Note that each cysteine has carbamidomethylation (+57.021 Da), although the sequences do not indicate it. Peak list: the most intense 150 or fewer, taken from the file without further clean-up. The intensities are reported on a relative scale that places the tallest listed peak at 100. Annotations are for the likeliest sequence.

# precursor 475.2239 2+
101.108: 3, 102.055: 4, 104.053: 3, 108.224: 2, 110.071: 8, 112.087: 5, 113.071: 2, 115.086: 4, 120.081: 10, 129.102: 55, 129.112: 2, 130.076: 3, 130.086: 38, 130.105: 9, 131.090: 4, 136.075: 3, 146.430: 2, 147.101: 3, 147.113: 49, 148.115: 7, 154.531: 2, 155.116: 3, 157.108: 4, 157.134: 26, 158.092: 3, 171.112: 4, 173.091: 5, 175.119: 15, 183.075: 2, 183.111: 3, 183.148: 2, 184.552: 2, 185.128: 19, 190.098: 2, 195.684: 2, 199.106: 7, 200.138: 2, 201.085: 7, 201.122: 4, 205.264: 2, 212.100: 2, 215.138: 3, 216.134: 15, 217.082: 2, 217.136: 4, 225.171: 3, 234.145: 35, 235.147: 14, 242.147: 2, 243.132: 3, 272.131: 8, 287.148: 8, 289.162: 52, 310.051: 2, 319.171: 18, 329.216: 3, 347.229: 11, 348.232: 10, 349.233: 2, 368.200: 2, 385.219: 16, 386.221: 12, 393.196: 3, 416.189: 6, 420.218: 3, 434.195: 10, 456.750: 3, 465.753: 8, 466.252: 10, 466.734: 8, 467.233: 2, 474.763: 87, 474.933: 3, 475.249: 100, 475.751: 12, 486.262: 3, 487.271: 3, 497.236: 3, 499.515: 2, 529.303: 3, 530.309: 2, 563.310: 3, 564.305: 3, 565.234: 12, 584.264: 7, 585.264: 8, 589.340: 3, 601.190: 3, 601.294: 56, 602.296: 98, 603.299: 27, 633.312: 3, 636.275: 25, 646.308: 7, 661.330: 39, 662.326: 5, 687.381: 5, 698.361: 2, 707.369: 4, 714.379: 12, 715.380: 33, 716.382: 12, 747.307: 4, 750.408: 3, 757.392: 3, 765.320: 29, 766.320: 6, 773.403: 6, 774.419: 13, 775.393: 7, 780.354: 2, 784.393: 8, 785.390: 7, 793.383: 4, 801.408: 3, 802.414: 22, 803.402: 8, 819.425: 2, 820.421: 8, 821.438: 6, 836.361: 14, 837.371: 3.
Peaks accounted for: y1 = 175.119, y3 = 319.171, y4 = 434.195, y5 = 565.234, y6 = 636.275, y7 = 765.320, y8 = 836.361, b2 = 185.128, y1-H2O = 157.108, y1-NH3 = 158.092, y4-H2O = 416.189, y7-H2O = 747.307, a2 = 157.134, E immonium = 102.055, M immonium = 104.053, R-NH3 immonium = 112.087, R immonium = 129.112, y7 isotope = 766.320, y8 isotope = 837.371
Best hit: LAEAMDSGR, probability 0.99
Modified residues: none
Elemental formula: C37H64N12O15S
Calculated monoisotopic mass: 948.4335 Da
Error: -0.2 ppm
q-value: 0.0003
Apparently also in the isolation window: RIDTDLSK, charge 2, m/z 474.26; its peaks: y1 = 147.113, y2 = 234.145, y3 = 347.229, b3 = 385.219, b4 = 486.262, b5 = 601.294, b6 = 714.379, b7 = 801.408

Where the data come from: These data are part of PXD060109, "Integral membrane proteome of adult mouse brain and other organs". Derived from Mus musculus. The proteins were cleaved with trypsin.